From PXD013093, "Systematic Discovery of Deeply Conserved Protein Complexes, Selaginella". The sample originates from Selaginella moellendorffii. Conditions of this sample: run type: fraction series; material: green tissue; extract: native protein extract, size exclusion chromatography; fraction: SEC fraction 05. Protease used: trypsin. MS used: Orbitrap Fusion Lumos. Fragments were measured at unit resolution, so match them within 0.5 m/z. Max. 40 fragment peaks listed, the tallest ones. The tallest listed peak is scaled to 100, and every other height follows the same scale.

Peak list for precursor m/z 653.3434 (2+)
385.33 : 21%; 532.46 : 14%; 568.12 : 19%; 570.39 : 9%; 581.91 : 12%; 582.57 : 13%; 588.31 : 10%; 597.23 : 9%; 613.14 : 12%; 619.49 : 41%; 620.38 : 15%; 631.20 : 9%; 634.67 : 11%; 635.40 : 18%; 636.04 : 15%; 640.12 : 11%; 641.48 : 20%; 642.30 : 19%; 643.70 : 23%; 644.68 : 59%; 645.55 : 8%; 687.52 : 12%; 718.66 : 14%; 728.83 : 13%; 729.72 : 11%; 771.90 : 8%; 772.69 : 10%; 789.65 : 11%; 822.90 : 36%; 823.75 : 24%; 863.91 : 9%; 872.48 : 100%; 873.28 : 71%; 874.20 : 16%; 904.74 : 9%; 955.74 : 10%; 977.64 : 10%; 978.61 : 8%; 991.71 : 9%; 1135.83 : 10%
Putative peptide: VAGSSDAVSFPIR
ID confidence: 99%
Next best: none close
Mods: none; Precursor error: -0.2 ppm; Share of listed intensity explained: 31%; Bond coverage: 8 of 12; Precursor neutral mass: 1304.672 Da
Ions assigned:
385.33 y3
532.46 y4
570.39 b7-H2O
588.31 b7
619.49 y5
620.38 y5 iso1
644.68 parent-H2O²⁺
687.52 b8
718.66 y6
789.65 y7
904.74 y8
991.71 y9
1135.83 y11